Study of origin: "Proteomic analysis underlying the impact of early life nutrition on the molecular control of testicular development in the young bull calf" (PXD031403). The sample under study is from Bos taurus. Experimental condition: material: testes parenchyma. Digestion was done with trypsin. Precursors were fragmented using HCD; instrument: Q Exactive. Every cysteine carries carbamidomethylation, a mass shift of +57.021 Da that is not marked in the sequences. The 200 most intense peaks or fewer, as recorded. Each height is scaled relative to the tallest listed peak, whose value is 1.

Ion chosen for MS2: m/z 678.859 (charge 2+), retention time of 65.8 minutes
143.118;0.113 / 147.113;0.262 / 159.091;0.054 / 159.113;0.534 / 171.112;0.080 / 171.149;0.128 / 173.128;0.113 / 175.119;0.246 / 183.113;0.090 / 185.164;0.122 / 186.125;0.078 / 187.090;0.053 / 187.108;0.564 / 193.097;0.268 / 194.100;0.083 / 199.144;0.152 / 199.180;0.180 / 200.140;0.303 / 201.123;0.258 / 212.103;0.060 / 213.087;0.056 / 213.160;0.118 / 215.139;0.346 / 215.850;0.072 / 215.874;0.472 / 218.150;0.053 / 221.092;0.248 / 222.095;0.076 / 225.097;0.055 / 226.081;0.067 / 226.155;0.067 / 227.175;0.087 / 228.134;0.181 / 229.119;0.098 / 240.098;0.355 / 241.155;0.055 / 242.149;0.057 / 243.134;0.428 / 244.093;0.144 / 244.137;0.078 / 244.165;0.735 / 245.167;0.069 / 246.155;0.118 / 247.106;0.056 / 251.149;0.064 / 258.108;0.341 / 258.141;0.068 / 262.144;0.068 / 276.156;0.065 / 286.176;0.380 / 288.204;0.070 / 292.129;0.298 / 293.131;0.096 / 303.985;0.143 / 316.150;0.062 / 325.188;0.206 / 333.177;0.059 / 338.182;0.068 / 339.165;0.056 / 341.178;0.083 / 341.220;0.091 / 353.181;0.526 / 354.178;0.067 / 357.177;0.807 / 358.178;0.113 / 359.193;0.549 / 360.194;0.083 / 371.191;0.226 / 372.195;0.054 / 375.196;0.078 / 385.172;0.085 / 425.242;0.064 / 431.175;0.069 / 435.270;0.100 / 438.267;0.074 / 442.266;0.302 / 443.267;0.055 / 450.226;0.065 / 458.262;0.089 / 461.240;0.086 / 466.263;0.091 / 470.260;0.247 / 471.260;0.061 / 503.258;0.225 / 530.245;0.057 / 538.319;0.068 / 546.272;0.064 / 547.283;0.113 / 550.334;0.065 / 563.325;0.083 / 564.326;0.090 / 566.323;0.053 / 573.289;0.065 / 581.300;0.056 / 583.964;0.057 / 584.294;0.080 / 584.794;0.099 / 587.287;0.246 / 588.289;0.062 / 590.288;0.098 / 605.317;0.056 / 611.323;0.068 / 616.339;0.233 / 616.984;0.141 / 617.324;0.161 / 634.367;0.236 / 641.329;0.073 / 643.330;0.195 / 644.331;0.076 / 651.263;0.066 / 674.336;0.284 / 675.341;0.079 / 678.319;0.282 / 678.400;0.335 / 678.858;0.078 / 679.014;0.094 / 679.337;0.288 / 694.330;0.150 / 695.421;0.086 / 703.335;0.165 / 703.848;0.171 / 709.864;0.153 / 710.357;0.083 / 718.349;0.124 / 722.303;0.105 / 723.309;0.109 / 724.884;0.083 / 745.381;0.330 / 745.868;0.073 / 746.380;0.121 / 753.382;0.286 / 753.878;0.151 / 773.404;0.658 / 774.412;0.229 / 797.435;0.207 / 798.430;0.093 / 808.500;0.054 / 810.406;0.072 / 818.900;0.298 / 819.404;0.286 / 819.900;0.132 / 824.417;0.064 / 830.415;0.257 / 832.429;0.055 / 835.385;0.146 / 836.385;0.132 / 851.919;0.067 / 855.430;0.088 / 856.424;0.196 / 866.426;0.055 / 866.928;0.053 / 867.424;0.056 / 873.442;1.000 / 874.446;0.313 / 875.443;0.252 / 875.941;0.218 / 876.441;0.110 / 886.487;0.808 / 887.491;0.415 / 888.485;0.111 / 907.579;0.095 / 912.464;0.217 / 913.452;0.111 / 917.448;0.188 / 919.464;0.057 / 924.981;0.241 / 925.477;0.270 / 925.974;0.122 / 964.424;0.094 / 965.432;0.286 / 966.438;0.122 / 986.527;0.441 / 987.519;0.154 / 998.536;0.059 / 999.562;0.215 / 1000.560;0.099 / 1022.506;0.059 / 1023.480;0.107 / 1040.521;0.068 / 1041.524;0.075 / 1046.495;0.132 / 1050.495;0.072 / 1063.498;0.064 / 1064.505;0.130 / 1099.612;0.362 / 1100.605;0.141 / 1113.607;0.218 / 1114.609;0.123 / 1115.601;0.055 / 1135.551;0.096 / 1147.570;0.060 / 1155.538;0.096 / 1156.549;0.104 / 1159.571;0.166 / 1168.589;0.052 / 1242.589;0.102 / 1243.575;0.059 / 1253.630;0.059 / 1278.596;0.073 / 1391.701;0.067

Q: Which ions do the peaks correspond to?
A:
* 175.12 = y1
* 240.10 = b2-H2O
* 246.16 = y2
* 258.11 = b2
* 353.18 = b3-H2O
* 371.19 = b3
* 372.20 = b3 isotope
* 375.20 = y3
* 466.26 = b4-H2O
* 503.26 = y4
* 616.34 = y5
* 678.86 = parent++
* 745.38 = y6
* 746.38 = y6 isotope
* 855.43 = y7-H2O
* 856.42 = y7-NH3
* 873.44 = y7
* 874.45 = y7 isotope
* 875.44 = y7 2nd isotope
* 876.44 = y7 3rd isotope
* 986.53 = y8
* 1099.61 = y9

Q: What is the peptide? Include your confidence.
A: EQLIQELQEAR
Confidence: confident, 99%
Next best: -
Further peaks fit a co-eluting peptide: LENIIVTDVDPK (2+), giving y1 147.11, b2 243.13, y2 244.17, b3 357.18, y3 359.19, y4 458.26, b4 470.26, y5 573.29, y6 674.34, y7 773.40, y8 886.49, y10 1113.61